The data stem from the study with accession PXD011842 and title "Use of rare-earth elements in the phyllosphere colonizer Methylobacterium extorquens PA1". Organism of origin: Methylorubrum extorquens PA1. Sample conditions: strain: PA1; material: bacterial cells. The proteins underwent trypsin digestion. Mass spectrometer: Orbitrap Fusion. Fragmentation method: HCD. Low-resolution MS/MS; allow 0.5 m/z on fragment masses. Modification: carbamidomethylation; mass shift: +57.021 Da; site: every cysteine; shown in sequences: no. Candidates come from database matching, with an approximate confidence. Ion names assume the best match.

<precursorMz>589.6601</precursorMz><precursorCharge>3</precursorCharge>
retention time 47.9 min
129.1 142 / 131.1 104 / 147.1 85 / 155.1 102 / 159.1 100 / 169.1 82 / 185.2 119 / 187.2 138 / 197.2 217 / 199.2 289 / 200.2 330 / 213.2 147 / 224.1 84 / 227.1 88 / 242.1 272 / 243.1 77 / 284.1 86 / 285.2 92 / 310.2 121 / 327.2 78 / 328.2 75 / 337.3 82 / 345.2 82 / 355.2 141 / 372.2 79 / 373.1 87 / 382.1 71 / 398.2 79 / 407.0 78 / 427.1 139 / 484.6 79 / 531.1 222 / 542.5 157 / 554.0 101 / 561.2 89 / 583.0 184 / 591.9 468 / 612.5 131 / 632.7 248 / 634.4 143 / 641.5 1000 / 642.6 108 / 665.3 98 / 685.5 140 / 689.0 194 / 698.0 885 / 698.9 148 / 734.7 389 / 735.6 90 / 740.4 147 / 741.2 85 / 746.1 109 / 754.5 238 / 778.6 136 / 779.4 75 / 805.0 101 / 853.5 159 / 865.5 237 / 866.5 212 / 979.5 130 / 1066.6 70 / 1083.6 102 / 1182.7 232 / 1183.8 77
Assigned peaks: 129.1 [y1-H2O] | 131.1 [a2] | 147.1 [y1] | 159.1 [b2] | 242.1 [b3-H2O] | 284.1 [y2] | 345.2 [a4] | 355.2 [b4-H2O] | 373.1 [b4] | 398.2 [y3] | 484.6 [y8 2+] | 542.5 [y9 2+] | 591.9 [y10 2+] | 612.5 [y5] | 641.5 [y11 2+] | 685.5 [b13 2+] | 698.0 [y12 2+] | 740.4 [y6] | 741.2 [y6 isotope] | 754.5 [y13 2+] | 805.0 [y14 2+] | 853.5 [y7] | 1066.6 [y9-NH3] | 1083.6 [y9] | 1182.7 [y10] | 1183.8 [y10 isotope]
Ranked matches:
- ASTLIVVDDIKVDNHK | very strong, 99%
Modifications: none | Molecular formula: C77H131N21O26 | Share of listed intensity explained: 49% | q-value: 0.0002 | From protein: Large ribosomal subunit protein uL4 (rplD, A9W4Q2) | Order not fixed by the main ion series: A1-S2, V12-D13